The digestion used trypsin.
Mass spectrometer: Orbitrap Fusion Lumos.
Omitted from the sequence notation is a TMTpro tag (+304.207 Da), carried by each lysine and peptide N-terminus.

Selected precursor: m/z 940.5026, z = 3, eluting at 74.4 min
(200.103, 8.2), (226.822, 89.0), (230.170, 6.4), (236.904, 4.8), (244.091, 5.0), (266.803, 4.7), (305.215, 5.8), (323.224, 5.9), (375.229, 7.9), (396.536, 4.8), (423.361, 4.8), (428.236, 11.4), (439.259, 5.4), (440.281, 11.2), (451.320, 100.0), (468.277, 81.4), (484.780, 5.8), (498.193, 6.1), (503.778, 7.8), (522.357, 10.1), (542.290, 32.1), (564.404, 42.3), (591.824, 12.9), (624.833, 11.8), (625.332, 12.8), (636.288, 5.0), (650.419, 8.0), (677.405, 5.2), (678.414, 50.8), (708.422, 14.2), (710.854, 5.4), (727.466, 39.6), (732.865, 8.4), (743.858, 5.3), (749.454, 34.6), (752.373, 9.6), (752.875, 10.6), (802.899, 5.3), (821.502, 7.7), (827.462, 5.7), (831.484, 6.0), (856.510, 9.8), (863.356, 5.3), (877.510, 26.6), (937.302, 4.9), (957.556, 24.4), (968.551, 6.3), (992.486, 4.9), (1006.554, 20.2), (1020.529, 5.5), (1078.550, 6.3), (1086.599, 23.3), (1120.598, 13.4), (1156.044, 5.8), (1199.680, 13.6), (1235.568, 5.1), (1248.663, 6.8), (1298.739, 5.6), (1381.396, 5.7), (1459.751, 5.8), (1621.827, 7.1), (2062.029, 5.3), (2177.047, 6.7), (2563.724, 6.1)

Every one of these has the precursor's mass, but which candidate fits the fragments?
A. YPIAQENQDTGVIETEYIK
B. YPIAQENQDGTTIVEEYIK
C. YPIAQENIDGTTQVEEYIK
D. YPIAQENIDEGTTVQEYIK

A
Looking at matched b and y ions, we get 14 for A, 12 for B, 10 for C and 10 for D.

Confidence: 99%
What each peak is: internal AQ 200.10 | internal EN 244.09 | intact tag 305.22 | a1 440.28 | y1 451.32 | b1 468.28 | y2 564.40 | a3 650.42 | b3 678.41 | y3 727.47 | b4 749.45 | y4 856.51 | b5 877.51 | y5 957.56 | b6 1006.55 | y6 1086.60 | b7 1120.60 | y7 1199.68 | b8 1248.66